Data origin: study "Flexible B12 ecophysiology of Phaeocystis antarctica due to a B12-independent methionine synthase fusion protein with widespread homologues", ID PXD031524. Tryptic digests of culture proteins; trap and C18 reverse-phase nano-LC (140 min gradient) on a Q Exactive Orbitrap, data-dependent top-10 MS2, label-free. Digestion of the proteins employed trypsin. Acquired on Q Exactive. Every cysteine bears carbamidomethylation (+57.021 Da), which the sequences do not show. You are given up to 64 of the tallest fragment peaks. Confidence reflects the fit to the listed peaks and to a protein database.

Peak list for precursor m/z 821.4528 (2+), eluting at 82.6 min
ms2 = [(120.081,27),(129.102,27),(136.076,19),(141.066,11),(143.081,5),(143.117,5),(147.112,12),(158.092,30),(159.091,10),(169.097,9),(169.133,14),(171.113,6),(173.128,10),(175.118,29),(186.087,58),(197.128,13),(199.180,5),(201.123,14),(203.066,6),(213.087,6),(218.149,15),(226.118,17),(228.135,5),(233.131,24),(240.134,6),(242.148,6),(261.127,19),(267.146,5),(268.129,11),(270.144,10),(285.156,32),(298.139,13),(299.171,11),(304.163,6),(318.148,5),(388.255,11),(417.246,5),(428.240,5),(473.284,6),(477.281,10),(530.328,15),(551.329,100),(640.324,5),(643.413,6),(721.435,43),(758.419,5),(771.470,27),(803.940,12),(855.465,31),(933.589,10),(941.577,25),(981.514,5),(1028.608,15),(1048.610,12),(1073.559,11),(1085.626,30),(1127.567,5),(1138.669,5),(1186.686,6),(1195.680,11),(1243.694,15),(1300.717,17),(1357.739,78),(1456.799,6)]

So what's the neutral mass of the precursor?
First m/z − 1.00728, then × 2: 1640.891 Da.

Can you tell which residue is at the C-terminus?
It is arginine (R).

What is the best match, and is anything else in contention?
NAVGGGTGSGLGALLLER
ID confidence: high

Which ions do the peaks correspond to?
mz,ion
175.118,y_1
304.163,y_2
417.246,y_3
530.328,y_4
643.413,y_5
771.470,y_7
941.577,y_9
1028.608,y_10
1085.626,y_11
1186.686,y_12
1243.694,y_13
1300.717,y_14
1357.739,y_15
1456.799,y_16
186.087,b_2
285.156,b_3
267.146,b_3-H2O
268.129,b_3-NH3
158.092,a_2
143.117,internal AV-CO
171.113,internal AV
228.135,internal AVG
242.148,internal LGA
299.171,internal GLGA

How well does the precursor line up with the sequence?
The m/z calculates to 821.4496, so the error is +3.9 ppm.

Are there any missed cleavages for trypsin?
Missed cleavages: none.

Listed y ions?
y1, y2, y3, y4, y5, y7, y9, y10, y11, y12, y13, y14, y15 and y16.